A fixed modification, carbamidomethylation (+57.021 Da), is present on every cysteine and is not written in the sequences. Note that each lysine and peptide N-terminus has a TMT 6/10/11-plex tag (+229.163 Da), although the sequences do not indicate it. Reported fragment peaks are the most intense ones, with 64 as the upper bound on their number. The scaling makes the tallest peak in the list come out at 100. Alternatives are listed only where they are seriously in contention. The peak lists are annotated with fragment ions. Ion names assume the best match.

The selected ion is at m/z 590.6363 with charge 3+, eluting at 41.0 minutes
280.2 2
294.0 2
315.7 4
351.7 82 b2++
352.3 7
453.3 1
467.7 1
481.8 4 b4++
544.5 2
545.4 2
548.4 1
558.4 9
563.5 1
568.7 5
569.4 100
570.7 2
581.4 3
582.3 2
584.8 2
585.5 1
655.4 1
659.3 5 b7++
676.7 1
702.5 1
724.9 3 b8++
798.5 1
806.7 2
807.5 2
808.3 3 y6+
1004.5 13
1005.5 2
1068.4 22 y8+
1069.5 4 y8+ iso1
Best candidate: KDPYPEEMM(ox)R [more likely than not]; or KDPYPEEM(ox)MR [less likely]
These differ only in where the modification sits.
Source protein: Tight junction protein 1 (TJP1, Q07157) | Position in protein: 1005-1014 | Species: Homo sapiens

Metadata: Sample organism: Homo sapiens. Conditions of this sample: fraction: 18. Digestion of the proteins employed trypsin. Acquired on Orbitrap Fusion Lumos with CID. MS2 resolution: low (0.5 m/z tolerance).